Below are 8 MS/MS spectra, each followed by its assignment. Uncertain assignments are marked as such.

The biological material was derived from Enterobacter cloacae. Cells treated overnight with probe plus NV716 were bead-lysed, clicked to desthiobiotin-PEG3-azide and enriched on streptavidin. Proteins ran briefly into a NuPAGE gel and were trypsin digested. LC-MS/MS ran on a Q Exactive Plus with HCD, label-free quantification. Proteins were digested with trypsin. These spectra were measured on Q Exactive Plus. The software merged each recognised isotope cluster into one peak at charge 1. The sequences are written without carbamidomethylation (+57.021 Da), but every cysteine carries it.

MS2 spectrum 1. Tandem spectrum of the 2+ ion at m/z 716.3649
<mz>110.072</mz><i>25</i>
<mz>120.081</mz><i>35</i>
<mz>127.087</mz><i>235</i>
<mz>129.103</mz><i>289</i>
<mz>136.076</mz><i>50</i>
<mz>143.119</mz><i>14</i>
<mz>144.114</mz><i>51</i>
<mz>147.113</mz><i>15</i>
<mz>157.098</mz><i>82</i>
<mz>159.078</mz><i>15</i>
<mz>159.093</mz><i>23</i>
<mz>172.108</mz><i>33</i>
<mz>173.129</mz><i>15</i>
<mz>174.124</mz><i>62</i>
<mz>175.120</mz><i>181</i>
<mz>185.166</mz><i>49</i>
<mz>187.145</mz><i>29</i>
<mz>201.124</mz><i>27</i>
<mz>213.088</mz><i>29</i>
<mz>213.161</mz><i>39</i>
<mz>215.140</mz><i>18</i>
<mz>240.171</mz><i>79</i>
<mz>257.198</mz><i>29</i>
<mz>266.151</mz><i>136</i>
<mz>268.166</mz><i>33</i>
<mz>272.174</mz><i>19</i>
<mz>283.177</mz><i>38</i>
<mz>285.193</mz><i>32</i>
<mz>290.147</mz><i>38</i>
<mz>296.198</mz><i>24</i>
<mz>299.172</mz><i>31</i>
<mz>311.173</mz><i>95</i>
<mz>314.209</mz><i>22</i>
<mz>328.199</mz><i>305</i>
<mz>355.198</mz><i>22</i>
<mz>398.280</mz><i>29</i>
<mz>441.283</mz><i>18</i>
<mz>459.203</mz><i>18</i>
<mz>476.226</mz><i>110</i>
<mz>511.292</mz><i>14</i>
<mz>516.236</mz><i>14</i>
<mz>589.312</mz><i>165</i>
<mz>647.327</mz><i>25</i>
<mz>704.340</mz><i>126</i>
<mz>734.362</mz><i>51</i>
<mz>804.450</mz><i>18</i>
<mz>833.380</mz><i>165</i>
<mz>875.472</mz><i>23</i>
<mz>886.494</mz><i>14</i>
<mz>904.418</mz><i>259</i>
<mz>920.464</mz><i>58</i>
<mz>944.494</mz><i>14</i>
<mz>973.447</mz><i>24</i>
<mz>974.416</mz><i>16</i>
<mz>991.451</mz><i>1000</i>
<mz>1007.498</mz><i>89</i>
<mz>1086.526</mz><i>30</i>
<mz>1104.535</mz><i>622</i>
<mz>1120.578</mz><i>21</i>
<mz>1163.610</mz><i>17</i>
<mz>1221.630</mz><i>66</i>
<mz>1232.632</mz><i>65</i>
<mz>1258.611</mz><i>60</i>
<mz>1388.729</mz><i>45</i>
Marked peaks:
- 175.12: y(1) +R
- 290.15: y(2) +D
- 476.23: y(3) +W
- 589.31: y(4) +I
- 704.34: y(5) +D
- 833.38: y(6) +E
- 904.42: y(7) +A
- 991.45: y(8) +S
- 1104.54: y(9) +L
- 157.10: b(2) +GV
- 328.20: b(3) +K(carb)
- 441.28: b(4) +L
- 459.20: y(3)-NH3
- 973.45: y(8)-H2O
- 974.42: y(8)-NH3
- 1086.53: y(9)-H2O
- 1258.61: y(10)-NH3
- 311.17: b(3)-NH3
- 511.29: b(5)-NH3
- 129.10: a(2)
- 159.08: internal SA
- 173.13: internal LS-CO
- 201.12: internal LS
- 257.20: internal K(carb)L-CO
- 285.19: internal K(carb)L
- 159.09: imm. W
Candidates:
* GVK(carb)LSAEDIWDR [0.90]

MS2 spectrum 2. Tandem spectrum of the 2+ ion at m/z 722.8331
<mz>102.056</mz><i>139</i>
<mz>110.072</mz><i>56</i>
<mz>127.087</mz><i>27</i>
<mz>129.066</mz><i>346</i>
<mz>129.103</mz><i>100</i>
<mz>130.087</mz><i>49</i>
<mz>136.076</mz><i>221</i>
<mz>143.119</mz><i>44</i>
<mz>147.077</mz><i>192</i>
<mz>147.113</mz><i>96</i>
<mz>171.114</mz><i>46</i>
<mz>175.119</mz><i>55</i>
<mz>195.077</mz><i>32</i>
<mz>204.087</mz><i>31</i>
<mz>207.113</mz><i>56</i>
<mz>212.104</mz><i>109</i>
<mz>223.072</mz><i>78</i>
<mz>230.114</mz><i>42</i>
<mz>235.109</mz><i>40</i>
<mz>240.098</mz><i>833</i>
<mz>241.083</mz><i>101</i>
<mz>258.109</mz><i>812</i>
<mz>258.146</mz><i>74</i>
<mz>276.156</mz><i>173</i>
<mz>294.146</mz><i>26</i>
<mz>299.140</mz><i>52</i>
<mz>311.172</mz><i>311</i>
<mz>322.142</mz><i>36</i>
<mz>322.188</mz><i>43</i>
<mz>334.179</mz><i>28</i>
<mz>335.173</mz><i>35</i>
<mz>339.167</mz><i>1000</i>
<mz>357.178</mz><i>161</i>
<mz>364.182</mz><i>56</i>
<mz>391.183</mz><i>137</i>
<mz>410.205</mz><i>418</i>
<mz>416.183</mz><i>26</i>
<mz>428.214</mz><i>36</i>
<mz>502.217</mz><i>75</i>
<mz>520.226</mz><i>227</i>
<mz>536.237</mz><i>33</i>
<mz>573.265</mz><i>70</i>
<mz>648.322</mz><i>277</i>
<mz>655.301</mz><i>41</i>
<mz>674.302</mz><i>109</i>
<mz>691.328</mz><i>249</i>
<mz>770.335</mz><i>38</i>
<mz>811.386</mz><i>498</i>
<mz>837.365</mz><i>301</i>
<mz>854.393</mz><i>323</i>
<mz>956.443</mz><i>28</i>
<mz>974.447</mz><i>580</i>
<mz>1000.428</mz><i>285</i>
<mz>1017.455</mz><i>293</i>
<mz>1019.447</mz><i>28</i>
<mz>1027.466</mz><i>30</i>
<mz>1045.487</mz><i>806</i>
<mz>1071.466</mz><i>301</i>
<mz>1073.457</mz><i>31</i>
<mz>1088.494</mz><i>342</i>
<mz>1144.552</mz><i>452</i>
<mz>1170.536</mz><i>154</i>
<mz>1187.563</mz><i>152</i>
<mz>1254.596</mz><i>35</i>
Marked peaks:
- 147.11: y(1) +K
- 276.16: y(2) +E
- 391.18: y(3) +D
- 520.23: y(4) +E
- 691.33: y(5) +K(carb)
- 854.39: y(6) +Y
- 1017.46: y(7) +Y
- 1088.49: y(8) +A
- 1187.56: y(9) +V
- 258.11: b(2) +EQ
- 357.18: b(3) +V
- 428.21: b(4) +A
- 129.10: y(1)-H2O
- 130.09: y(1)-NH3
- 258.15: y(2)-H2O
- 502.22: y(4)-H2O
- 674.30: y(5)-NH3
- 837.37: y(6)-NH3
- 1000.43: y(7)-NH3
- 1071.47: y(8)-NH3
- 536.24: y(8)-NH3++
- 1170.54: y(9)-NH3
- 240.10: b(2)-H2O
- 241.08: b(2)-NH3
- 339.17: b(3)-H2O
- 410.21: b(4)-H2O
- 573.27: b(5)-H2O
- 102.06: a(1)
- 230.11: a(2)
- 143.12: internal VA-CO
- 171.11: internal VA
- 207.11: internal AY-CO
- 235.11: internal AY
- 334.18: internal VAY
- 335.17: internal YK(carb)
- 136.08: imm. Y
Candidates:
* EQVAYYK(carb)EDEK [0.90]

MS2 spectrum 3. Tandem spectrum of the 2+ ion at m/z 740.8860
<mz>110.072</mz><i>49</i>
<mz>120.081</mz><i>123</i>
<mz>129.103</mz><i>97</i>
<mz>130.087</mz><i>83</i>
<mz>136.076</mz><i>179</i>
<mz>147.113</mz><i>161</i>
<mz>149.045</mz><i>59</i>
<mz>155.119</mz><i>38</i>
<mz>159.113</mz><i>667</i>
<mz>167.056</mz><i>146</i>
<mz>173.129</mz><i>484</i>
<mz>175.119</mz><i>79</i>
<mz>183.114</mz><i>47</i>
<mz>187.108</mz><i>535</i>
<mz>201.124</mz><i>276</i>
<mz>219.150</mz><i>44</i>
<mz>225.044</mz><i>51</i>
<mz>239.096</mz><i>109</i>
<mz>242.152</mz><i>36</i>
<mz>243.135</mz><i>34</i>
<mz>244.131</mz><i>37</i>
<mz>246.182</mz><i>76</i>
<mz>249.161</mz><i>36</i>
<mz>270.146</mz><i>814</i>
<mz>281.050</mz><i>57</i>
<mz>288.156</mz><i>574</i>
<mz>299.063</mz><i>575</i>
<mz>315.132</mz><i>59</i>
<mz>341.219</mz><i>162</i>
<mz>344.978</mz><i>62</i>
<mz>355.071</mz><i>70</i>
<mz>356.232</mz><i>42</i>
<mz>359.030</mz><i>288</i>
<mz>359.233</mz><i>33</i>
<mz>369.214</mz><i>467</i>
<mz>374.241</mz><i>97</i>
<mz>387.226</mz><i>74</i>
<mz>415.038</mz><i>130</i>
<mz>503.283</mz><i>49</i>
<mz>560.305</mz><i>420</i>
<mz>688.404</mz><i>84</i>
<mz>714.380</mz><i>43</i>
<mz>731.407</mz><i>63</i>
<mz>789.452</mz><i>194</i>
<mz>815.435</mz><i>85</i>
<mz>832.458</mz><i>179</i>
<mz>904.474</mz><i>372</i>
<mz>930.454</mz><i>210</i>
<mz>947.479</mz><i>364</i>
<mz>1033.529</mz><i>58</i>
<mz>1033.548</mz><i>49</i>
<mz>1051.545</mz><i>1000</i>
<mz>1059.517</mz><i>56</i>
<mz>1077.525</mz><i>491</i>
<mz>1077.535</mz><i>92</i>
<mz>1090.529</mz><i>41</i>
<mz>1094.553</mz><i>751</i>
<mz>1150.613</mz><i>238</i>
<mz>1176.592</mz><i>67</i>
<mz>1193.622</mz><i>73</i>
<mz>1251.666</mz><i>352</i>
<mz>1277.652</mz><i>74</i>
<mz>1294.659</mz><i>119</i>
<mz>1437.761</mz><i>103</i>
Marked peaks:
- 147.11: y(1) +K
- 246.18: y(2) +V
- 374.24: y(3) +Q
- 503.28: y(4) +E
- 560.31: y(5) +G
- 731.41: y(6) +K(carb)
- 832.46: y(7) +T
- 947.48: y(8) +D
- 1094.55: y(9) +F
- 1193.62: y(10) +V
- 1294.66: y(11) +T
- 187.11: b(2) +SV
- 288.16: b(3) +T
- 387.23: b(4) +V
- 129.10: y(1)-H2O
- 130.09: y(1)-NH3
- 356.23: y(3)-H2O
- 714.38: y(6)-NH3
- 815.44: y(7)-NH3
- 930.45: y(8)-NH3
- 1077.53: y(9)-NH3
- 1176.59: y(10)-NH3
- 1277.65: y(11)-NH3
- 270.15: b(3)-H2O
- 369.21: b(4)-H2O
- 159.11: a(2)
- 359.23: a(4)
- 173.13: internal VT-CO
- 183.11: internal VT-H2O
- 201.12: internal VT
- 315.13: internal GEQ
- 120.08: imm. F
Candidates:
* SVTVFDTK(carb)GEQVK [0.90]

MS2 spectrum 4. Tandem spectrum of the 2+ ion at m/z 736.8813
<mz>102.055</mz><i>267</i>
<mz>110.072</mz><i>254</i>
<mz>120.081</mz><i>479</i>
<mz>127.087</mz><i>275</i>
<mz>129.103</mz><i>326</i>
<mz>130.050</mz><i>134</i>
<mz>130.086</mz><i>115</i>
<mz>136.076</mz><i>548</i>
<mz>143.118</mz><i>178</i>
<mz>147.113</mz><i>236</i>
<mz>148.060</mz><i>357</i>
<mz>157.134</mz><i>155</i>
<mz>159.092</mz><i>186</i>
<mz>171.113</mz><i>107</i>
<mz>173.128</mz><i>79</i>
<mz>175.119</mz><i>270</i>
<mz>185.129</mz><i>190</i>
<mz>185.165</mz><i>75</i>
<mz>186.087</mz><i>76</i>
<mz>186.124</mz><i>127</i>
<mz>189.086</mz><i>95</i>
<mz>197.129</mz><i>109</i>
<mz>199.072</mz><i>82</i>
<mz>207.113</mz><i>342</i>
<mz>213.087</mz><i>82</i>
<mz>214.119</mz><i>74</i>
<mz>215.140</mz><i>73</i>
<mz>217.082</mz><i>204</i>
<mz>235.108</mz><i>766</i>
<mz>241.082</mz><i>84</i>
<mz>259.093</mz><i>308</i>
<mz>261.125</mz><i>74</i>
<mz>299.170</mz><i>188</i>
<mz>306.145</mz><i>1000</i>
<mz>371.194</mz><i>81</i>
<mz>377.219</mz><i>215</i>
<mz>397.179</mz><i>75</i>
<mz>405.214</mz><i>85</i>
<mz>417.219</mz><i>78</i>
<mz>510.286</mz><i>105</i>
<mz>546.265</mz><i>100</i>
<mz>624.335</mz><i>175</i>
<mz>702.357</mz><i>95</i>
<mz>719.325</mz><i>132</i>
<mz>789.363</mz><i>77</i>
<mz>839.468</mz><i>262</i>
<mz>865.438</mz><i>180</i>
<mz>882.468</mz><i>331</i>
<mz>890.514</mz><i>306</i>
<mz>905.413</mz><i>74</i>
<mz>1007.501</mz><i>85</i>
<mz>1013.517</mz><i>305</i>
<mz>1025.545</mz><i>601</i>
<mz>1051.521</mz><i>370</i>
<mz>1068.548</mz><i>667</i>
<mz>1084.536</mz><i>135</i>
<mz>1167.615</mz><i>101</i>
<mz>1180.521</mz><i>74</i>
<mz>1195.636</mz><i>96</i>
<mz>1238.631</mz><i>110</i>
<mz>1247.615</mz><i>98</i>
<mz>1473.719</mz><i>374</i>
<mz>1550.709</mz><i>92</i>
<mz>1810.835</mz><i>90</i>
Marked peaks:
- 147.11: y(1) +K
- 624.34: y(5)
- 882.47: y(7) +SK(carb)
- 1068.55: y(8) +W
- 1167.62: y(9) +V
- 235.11: b(2) +YA
- 306.15: b(3) +A
- 405.21: b(4) +V
- 129.10: y(1)-H2O
- 130.09: y(1)-NH3
- 865.44: y(7)-NH3
- 1051.52: y(8)-NH3
- 207.11: a(2)
- 377.22: a(4)
- 136.08: imm. Y
- 159.09: imm. W
Candidates:
* YAAVWSK(carb)NYSIK [0.90]

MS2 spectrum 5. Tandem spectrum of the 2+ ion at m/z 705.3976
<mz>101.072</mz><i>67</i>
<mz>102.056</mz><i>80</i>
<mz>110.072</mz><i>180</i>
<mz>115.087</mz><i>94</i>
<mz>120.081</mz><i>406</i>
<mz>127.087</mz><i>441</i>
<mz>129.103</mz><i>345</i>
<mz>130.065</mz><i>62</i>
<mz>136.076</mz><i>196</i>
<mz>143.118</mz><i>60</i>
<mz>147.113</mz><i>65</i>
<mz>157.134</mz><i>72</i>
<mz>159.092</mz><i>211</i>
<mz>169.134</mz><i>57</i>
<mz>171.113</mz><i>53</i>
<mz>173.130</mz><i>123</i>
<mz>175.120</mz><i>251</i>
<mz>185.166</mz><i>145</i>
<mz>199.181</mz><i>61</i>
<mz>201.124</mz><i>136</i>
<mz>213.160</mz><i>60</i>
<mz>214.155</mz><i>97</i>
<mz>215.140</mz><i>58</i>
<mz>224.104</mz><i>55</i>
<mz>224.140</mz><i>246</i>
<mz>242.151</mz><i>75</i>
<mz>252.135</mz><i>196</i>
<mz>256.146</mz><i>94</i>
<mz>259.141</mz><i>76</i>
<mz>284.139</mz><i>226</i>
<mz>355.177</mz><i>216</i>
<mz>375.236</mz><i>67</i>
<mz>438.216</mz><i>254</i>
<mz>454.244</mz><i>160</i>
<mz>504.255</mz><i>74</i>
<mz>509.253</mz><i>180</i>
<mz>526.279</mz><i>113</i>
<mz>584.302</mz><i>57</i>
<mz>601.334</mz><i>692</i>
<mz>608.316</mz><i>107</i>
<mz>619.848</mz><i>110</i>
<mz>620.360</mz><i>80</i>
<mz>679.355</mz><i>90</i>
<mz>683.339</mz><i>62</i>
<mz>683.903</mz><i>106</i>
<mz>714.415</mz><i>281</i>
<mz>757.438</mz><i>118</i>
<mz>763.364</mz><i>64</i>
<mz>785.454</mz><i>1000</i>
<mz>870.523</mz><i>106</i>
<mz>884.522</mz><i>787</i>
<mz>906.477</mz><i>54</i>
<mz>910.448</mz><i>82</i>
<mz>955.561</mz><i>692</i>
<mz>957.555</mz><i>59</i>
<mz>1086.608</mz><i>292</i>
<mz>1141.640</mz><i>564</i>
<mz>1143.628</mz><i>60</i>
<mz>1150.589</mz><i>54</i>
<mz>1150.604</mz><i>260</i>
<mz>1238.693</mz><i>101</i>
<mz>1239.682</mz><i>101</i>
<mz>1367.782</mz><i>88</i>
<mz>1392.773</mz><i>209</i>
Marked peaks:
- 175.12: y(1) +R
- 375.24: y(3) +LS
- 601.33: y(5) +PE
- 714.42: y(6) +I
- 785.45: y(7) +A
- 884.52: y(8) +V
- 955.56: y(9) +A
- 1141.64: y(10) +W
- 1238.69: y(11) +P
- 619.85: y(11)++
- 526.28: b(4)
- 584.30: y(5)-NH3
- 252.14: b(2)-NH3
- 438.22: b(3)-NH3
- 509.25: b(4)-NH3
- 608.32: b(5)-NH3
- 679.36: b(6)-NH3
- 143.12: internal AV-CO
- 171.11: internal AV
- 173.13: internal LS-CO
- 201.12: internal LS
- 242.15: internal AVA
- 256.15: internal PW-CO
- 284.14: internal PW
- 355.18: internal PWA
- 454.24: internal PWAV
- 102.06: imm. E
- 159.09: imm. W
Candidates:
* K(carb)PWAVAIPELSR [0.75]
* (carb)-KPWAVAIPELSR [0.10]
Positional isomers that this scan does not fully resolve.

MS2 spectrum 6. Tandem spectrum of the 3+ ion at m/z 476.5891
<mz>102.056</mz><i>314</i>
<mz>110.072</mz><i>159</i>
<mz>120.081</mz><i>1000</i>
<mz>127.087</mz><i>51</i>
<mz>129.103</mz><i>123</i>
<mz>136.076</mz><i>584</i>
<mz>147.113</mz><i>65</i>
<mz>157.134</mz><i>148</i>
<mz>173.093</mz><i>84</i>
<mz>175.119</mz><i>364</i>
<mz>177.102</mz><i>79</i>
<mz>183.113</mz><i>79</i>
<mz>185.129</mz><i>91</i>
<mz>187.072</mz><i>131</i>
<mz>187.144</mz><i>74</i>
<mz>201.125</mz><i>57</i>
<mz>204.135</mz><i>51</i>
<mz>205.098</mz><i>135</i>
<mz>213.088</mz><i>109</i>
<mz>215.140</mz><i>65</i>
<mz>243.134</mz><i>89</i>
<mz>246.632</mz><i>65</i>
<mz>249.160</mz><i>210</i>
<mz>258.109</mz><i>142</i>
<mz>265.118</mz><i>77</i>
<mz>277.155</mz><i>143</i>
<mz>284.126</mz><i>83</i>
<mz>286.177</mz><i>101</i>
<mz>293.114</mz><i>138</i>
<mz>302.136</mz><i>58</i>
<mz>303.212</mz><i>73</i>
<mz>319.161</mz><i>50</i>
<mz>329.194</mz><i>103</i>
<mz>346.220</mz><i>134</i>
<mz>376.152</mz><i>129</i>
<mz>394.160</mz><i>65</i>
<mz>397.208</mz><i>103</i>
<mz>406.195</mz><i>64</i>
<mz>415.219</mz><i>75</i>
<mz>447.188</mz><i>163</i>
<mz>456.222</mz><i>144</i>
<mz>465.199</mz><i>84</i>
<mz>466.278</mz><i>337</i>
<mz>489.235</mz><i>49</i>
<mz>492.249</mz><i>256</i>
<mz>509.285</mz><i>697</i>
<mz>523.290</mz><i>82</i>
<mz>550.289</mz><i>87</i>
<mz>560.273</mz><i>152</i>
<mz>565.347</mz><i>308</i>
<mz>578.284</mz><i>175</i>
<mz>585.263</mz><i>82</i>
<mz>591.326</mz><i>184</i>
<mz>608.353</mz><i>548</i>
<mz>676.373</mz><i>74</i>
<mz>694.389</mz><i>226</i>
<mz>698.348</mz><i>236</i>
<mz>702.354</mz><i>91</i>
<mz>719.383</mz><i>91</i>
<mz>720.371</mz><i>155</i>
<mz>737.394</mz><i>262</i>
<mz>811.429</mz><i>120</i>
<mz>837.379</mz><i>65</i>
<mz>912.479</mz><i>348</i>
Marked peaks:
- 175.12: y(1) +R
- 346.22: y(2) +K(carb)
- 509.29: y(3) +Y
- 608.35: y(4) +V
- 737.39: y(5) +E
- 277.16: b(2) +IY
- 406.20: b(3) +E
- 578.28: b(5) +TA
- 329.19: y(2)-NH3
- 246.63: y(3)-NH3++
- 591.33: y(4)-NH3
- 719.38: y(5)-H2O
- 720.37: y(5)-NH3
- 489.24: b(4)-H2O
- 560.27: b(5)-H2O
- 249.16: a(2)
- 550.29: a(5)
- 284.13: internal ETA-H2O
- 286.18: internal TAL
- 302.14: internal ETA
- 376.15: internal YET-H2O
- 394.16: internal YET
- 415.22: internal ETAL
- 465.20: internal YETA
- 102.06: imm. E
- 136.08: imm. Y
Candidates:
* IYETALEVYK(carb)R [0.90]

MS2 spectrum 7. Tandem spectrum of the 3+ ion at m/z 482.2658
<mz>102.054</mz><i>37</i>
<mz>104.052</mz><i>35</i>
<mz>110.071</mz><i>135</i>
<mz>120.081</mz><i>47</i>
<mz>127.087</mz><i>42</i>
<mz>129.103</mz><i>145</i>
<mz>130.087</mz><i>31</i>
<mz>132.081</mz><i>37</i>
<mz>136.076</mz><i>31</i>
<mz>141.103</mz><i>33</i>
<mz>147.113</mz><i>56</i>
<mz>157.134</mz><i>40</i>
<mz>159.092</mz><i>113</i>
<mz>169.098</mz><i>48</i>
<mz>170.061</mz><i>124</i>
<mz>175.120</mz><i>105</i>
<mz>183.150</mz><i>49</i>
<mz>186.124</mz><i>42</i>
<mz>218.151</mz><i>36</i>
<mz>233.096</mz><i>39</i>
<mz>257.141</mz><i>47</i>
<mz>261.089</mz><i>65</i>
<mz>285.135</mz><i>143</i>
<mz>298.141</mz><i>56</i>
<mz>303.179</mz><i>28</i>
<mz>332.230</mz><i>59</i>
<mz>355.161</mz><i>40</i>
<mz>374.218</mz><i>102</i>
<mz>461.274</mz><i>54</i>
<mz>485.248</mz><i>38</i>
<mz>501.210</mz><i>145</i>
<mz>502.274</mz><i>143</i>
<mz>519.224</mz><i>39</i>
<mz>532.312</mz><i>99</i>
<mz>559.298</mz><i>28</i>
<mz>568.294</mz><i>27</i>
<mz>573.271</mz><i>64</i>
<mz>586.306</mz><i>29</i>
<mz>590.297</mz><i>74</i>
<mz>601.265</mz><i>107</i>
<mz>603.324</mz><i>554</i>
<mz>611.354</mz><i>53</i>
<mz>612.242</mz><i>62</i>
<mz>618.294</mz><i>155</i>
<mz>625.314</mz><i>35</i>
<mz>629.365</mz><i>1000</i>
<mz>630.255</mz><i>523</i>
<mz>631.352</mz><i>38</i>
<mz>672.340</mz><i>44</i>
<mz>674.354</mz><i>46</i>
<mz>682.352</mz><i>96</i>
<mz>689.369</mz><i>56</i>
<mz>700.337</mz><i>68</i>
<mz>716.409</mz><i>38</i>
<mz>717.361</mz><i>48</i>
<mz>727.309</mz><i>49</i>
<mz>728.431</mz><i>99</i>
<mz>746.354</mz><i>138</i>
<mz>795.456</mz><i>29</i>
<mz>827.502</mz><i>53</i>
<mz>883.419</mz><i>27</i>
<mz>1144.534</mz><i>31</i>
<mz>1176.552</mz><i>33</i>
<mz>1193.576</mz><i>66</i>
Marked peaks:
- 147.11: y(1) +K
- 332.23: y(3) +GK
- 461.27: y(4) +E
- 532.31: y(5) +A
- 629.37: y(6) +P
- 728.43: y(7) +V
- 827.50: y(8) +V
- 261.09: b(2) +ME
- 519.22: b(4) +SK(carb)
- 618.29: b(5) +V
- 717.36: b(6) +V
- 129.10: y(1)-H2O
- 130.09: y(1)-NH3
- 611.35: y(6)-H2O
- 501.21: b(4)-H2O
- 601.27: b(5)-NH3
- 700.34: b(6)-NH3
- 233.10: a(2)
- 590.30: a(5)
- 689.37: a(6)
- 298.14: internal PAE
- 355.16: internal PAEG
- 102.05: imm. E
- 104.05: imm. M
Candidates:
* MESK(carb)VVVPAEGKK [0.65]
* (carb)-MESKVVVPAEGKK [0.15]
Positional isomers that this scan does not fully resolve.

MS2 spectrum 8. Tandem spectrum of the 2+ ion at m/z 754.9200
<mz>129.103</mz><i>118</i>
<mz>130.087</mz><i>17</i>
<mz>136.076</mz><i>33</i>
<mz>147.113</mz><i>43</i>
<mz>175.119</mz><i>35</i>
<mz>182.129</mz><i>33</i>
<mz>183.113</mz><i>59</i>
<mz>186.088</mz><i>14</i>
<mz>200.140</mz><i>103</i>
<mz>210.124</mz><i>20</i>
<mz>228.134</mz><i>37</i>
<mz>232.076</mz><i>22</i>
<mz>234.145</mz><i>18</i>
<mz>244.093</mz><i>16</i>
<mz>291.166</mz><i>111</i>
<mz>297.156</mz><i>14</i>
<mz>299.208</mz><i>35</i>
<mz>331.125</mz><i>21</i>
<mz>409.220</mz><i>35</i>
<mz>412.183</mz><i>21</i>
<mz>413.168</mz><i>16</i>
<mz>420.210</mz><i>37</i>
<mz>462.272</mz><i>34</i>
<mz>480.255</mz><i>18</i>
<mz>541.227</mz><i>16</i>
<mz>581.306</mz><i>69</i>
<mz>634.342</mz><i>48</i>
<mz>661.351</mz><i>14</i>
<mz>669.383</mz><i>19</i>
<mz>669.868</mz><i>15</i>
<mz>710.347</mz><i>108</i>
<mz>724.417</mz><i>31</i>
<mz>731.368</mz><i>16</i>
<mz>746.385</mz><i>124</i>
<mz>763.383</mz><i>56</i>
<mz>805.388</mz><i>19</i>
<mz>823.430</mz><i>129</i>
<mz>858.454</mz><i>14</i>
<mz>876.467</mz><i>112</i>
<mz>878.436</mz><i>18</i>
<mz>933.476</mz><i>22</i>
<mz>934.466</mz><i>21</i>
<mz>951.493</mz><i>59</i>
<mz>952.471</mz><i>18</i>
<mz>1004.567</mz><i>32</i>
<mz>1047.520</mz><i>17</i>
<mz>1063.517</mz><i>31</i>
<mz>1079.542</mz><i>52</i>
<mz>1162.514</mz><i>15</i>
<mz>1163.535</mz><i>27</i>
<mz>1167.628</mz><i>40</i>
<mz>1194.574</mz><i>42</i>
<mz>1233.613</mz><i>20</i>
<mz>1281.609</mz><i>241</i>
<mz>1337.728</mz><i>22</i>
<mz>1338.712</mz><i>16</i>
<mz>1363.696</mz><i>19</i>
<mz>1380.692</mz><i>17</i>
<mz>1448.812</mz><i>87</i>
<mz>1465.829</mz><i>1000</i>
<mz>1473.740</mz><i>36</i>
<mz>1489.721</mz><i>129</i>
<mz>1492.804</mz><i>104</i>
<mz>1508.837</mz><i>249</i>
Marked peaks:
- 147.11: y(1) +K
- 234.15: y(2) +S
- 291.17: y(3) +G
- 420.21: y(4) +E
- 634.34: y(6) +TL
- 763.38: y(7) +E
- 876.47: y(8) +L
- 1004.57: y(9) +K
- 1167.63: y(10) +Y
- 1337.73: y(12) +GI
- 129.10: y(1)-H2O
- 130.09: y(1)-NH3
- 858.45: y(8)-H2O
- 1508.84: precursor
- 136.08: imm. Y
Candidates:
* K(carb)GIYKLETLEGSK [0.40]